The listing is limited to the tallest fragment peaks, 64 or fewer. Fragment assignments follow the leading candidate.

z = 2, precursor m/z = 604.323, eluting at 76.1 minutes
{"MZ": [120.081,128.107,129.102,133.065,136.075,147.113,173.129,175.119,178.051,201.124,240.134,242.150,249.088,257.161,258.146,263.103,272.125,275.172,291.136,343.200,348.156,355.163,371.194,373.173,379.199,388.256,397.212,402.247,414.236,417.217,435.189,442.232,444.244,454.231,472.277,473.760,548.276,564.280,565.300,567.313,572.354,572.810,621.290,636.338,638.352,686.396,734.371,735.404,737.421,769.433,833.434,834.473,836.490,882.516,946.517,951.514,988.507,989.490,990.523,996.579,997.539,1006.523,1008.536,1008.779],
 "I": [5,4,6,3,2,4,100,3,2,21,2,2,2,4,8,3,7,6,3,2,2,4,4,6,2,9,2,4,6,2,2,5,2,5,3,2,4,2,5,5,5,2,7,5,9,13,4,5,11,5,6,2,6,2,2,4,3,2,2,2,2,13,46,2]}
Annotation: none made
Best match: not identified

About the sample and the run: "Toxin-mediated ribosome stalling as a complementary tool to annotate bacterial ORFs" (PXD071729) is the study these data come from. Taxon: Mycobacterium tuberculosis H37Rv. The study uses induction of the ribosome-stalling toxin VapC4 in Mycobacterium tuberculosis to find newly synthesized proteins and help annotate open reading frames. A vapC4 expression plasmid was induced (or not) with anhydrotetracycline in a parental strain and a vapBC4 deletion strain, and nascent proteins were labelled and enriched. Proteins were proteolysed with trypsin. Note that the instrument was Orbitrap Eclipse.